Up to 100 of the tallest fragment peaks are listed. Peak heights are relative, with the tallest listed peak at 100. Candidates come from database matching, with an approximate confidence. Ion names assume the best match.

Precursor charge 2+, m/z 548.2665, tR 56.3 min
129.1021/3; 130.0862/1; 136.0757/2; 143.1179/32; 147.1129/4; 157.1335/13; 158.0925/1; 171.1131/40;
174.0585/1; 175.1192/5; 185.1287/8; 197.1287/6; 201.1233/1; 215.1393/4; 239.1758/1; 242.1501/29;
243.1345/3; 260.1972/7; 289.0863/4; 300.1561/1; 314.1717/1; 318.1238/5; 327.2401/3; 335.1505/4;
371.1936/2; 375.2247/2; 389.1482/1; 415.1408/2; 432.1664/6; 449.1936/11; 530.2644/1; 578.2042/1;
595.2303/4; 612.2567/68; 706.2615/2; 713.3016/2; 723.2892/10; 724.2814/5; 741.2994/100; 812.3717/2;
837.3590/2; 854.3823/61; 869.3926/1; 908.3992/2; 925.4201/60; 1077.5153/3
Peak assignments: 175.1192 y(1)+ +R, 335.1505 y(2)+ +C[Carbamidomethyl], 449.1936 y(3)+ +N, 612.2567 y(4)+ +Y, 741.2994 y(5)+ +E, 854.3823 y(6)+ +L, 925.4201 y(7)+ +A, 171.1131 b(2)+ +GL, 242.1501 b(3)+ +A, 158.0925 y(1)-NH3+, 318.1238 y(2)-NH3+, 432.1664 y(3)-NH3+, 595.2303 y(4)-NH3+, 723.2892 y(5)-H2O+, 837.3590 y(6)-NH3+, 908.3992 y(7)-NH3+, 143.1179 a(2)+, 157.1335 internal-LA-CO, 185.1287 internal-LA, 215.1393 internal-LE-CO, 243.1345 internal-LE, 314.1717 internal-ALE, 136.0757 imm Y
Assignment: GLALEYNC[Carbamidomethyl]R
Reliability: secure, 99%
Modifications: carbamidomethylation on C8 | Formula: C46H74N14O15S | Precursor error: +0.5 ppm | Bonds covered: 7 of 8 | Neutral mass: 1094.518 Da | Residues the ladder does not order: G1-L2

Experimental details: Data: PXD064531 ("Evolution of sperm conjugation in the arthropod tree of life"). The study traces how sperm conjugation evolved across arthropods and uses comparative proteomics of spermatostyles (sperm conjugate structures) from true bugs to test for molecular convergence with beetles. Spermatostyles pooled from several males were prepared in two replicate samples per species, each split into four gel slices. Recorded for this sample: organism: Cuerna striata; material: spermatostyles (pooled from several males); extract: SDS-PAGE gel slice, in-gel tryptic digest; fraction: gel slice 2. Digest: trypsin. The mass spectrometer used for acquisition was Orbitrap Fusion Lumos.